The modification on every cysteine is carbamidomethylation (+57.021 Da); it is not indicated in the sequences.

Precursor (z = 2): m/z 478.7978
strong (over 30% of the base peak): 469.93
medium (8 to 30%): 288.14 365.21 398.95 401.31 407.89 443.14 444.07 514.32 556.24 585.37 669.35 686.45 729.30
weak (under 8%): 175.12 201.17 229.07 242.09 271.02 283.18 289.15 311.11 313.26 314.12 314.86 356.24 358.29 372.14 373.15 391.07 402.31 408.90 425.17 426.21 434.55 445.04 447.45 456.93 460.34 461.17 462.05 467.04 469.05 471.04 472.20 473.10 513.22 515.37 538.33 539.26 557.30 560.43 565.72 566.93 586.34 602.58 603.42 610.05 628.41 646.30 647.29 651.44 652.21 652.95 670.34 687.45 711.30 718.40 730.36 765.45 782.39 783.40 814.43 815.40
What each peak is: y_1 at 175.12; b_3 at 271.02; y_2 at 288.14; b_4 at 372.14; b_4 M+1 at 373.15; y_7-H2O²⁺ at 398.95; y_3 at 401.31; y_3 M+1 at 402.31; y_7²⁺ at 407.89; b_5-H2O at 425.17; b_5 at 443.14; precursor-H2O²⁺ at 469.93; y_4 at 514.32; y_4 M+1 at 515.37; b_6 at 556.24; b_6 M+1 at 557.30; y_5 at 585.37; y_5 M+1 at 586.34; b_7 at 669.35; b_7 M+1 at 670.34; y_6 at 686.45; y_6 M+1 at 687.45; b_8 at 782.39; b_8 M+1 at 783.40; y_7 at 814.43; y_7 M+1 at 815.40
Best match: AAQTALLIR
P(correct): 0.99
Modified residues: none | Monoisotopic mass: 955.5815 Da | Matched intensity: 70% | Bond coverage: 7 of 8 | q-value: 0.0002 | Source protein: Fructose-bisphosphate aldolase (KP509_10G074300, A0A8T2U2Q9) | Residues: 353-361 | Order taken from the database: none

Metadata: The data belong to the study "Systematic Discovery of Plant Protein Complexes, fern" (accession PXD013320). Sample from Ceratopteris richardii. The sample: run type: fraction series; material: frond extract; extract: native extract, size exclusion chromatography. Digestion enzyme: trypsin. Instrument for these spectra: Orbitrap Fusion. The fragment scans are low resolution (about ±0.5 m/z).